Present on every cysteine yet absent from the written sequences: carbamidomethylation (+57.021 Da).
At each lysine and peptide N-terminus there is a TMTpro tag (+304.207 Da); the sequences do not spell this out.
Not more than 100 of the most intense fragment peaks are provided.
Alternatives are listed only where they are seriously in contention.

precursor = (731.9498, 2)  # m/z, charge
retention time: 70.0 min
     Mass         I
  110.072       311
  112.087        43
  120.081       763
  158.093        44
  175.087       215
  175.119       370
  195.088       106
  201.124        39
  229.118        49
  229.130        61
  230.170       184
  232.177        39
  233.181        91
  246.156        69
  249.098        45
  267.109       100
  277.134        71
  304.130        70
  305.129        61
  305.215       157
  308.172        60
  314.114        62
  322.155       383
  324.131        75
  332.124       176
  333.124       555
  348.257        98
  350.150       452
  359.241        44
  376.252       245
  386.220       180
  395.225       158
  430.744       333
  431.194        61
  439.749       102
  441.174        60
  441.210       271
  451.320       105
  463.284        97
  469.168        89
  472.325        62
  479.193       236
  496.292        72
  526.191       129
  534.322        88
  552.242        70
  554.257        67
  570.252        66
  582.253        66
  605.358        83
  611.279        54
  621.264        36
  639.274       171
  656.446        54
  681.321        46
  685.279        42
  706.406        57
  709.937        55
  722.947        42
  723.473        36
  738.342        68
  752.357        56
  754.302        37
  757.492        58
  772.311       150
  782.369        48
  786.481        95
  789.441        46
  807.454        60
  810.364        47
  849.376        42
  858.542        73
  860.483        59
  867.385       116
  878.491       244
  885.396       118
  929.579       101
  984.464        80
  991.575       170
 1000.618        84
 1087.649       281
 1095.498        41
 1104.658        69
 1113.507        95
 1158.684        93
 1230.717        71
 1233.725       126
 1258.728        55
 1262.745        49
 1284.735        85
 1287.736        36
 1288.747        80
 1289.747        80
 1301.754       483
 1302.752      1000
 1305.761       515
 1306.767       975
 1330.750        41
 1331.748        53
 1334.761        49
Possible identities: {"ASAATTAILIAR": "very strong, 99%"}
Molecular formula: C58[13C]7H116N16[15N]2O19; Calculated monoisotopic mass: 1461.8840 Da; Error: +0.7 ppm; Backbone bonds with an ion: 11 of 11; From protein: Glia-derived nexin (SERPINE2, P07093); Organism: Homo sapiens; Measured neutral mass: 1461.885 Da; Order not fixed by the main ion series: none
Peaks accounted for:
  112.087 imm(R-NH3)
  158.093 y1-NH3
  175.119 y1
  229.130 y2-NH3
  246.156 y2
  305.215 tag ion
  348.257 a1
  359.241 y3
  376.252 b1
  463.284 b2
  472.325 y4
  534.322 b3
  605.358 b4
  656.446 y6
  706.406 b5
  722.947 parent-H2O^2+
  757.492 y7
  789.441 b6-H2O
  807.454 b6
  858.542 y8
  860.483 b7-H2O
  878.491 b7
  929.579 y9
  991.575 b8
  1000.618 y10
  1087.649 y11
  1104.658 b9

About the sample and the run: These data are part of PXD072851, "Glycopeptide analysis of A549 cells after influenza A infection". Cells lysed in strong lysis buffer, trypsin digestion, TMT labelling, glycopeptide enrichment with phenylboronic acid beads (glyco proteome), off-line pre-fractionation, nano-LC-MS/MS on Orbitrap (Q Exactive Plus / Exploris 480). Sample details: organism: Homo sapiens; influenza A virus; strain: A549; material: cells; fraction: F14. The protein sample was treated with trypsin for digestion. The experiment used HCD for fragmentation.